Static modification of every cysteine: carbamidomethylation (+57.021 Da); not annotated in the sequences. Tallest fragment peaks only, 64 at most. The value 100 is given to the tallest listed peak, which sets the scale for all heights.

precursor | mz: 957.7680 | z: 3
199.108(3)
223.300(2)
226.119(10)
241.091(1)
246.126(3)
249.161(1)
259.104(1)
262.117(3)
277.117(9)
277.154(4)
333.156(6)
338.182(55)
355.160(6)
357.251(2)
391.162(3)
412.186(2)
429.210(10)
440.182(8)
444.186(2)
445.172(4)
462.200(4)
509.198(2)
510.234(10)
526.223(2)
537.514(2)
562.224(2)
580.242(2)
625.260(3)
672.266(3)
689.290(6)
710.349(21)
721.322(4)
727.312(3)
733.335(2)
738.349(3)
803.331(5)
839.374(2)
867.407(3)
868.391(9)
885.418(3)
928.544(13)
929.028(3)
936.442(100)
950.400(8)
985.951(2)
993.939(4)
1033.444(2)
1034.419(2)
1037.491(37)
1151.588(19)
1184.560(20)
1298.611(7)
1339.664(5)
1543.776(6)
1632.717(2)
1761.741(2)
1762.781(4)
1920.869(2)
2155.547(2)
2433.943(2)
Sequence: ANFEYLFPQEGNYNFTPESLGDYR 0.99
Mods: none; Elemental formula: C132H179N31O42; Calculated monoisotopic mass: 2870.2824 Da; Matched intensity: 77%; Cleavages seen: 15 of 23; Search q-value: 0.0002; Source protein: Uncharacterized protein (NVIE_023340, A0A060HM90); Order taken from the database: A1-F3, P8-Q9, G11-Y13, S19-L20, G21-D22, Y23-R24
Fragment ions: {"y2": 338.182, "y4": 510.234, "y6": 710.349, "y7": 839.374, "y8": 936.442, "y9": 1037.491, "y10": 1184.560, "y11": 1298.611, "y14": 1632.717, "y15": 1761.741, "y17 2+": 993.939, "b3": 333.156, "b4": 462.200, "b5": 625.260, "b6": 738.349, "b7": 885.418, "b4-H2O": 444.186, "b4-NH3": 445.172, "b6-NH3": 721.322, "b7-H2O": 867.407, "b7-NH3": 868.391, "internal TP": 199.108, "internal PQ": 226.119, "internal YL-CO": 249.161, "internal NF": 262.117, "internal FE": 277.117, "internal YL": 277.154, "internal PQE": 355.160, "internal NFE": 391.162, "internal PQEG": 412.186, "internal FEY": 440.182, "internal PQEGN": 526.223, "internal PQEGNY": 689.290}

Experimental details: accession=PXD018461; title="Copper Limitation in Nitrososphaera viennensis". Sample organism: Nitrososphaera viennensis EN76. Sample details: strain: EN76; material: cells; treatment: copper limitation (TETA chelator); time: 13 days; extract: TRIzol protein extract. Proteins were cut into peptides with trypsin. Tandem mass spectra were obtained on Q Exactive Plus. Peaks come from MaxQuant's processed lists, in which most multiply charged fragments are given as 1+.